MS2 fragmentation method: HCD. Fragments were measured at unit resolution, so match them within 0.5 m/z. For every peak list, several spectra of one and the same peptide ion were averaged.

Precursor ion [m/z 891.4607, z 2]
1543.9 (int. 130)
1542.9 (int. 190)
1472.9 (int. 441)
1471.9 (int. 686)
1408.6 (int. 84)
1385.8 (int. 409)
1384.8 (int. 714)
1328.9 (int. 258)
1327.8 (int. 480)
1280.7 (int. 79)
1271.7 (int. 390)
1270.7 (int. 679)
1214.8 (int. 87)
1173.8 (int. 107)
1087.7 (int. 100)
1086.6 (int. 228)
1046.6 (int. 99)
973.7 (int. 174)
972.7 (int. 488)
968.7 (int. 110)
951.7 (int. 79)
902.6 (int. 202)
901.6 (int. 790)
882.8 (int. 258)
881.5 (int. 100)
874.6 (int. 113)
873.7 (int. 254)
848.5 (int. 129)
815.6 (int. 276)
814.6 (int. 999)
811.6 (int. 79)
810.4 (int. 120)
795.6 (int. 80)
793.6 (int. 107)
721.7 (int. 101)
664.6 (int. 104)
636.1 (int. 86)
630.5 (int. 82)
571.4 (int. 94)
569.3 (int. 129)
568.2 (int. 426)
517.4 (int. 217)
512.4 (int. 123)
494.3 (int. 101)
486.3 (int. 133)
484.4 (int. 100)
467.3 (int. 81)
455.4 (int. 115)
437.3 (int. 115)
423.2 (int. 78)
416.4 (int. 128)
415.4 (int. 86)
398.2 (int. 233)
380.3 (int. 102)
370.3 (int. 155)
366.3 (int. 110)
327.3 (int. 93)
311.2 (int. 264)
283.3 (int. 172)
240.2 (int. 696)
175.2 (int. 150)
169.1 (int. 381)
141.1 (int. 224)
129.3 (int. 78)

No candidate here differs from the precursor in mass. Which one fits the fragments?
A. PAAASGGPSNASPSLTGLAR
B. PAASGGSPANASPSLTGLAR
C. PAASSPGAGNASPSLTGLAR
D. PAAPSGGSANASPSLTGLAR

Option A. Totals of matched b and y ions: 25 for A, 15 for B, 19 for C and 14 for D.

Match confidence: confident
Matched peaks:
ion	m/z
y1	175.2
y4	416.4
y5	517.4
y6	630.5
y8	814.6
y9	901.6
y10	972.7
y11	1086.6
y12	1173.8
y13	1270.7
y13^2	636.1
y14	1327.8
y14^2	664.6
y15	1384.8
y16	1471.9
y17	1542.9
b2	169.1
b3	240.2
b4	311.2
b5	398.2
b6	455.4
b7	512.4
b10	810.4
b11	881.5
b5-H2O	380.3
b6-H2O	437.3
b7-H2O	494.3
a2	141.1
a4	283.3
a5	370.3
a7	484.4
precursor-H2O^2	882.8
b10+i	811.6
y8+i	815.6
y9+i	902.6
y10+i	973.7
y11+i	1087.7
y13+i	1271.7
y14+i	1328.9
y15+i	1385.8
y16+i	1472.9
y17+i	1543.9